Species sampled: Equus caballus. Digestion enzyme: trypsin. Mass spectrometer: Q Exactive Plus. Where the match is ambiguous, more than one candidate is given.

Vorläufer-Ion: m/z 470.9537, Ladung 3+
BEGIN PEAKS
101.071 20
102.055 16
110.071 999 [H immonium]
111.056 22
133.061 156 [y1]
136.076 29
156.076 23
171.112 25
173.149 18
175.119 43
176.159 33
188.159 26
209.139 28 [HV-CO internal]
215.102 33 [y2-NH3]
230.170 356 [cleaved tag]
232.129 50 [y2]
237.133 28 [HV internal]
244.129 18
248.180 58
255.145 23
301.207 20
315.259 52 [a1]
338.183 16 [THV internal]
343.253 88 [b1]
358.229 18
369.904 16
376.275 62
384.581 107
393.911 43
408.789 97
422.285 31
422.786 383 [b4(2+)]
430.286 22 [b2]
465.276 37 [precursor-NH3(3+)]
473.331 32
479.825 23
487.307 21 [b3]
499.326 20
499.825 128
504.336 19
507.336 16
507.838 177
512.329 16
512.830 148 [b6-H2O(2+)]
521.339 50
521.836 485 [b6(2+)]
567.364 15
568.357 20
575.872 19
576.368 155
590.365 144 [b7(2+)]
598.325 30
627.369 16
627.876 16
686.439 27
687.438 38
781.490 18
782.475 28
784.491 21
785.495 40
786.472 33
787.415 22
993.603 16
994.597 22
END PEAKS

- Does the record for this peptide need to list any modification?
  Yes, specifically a TMT 6/10/11-plex tag on the N-terminus and a TMT 6/10/11-plex tag on K4.

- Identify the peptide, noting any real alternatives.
  (tmt)-LSGK(tmt)PTHVN
ID confidence: 99%
Alternative assignments: none close

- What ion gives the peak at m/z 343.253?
  mz=343.253; ion=b1; description=the first residue (L), charge 1+

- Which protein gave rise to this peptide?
  Ig-like domain-containing protein (A0A9L0SDG9), residues 364 to 372 (other genes whose proteins hold it: 7).

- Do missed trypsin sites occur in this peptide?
  It has none.

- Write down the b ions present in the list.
  b1, b2, b3, b4, b6 and b7.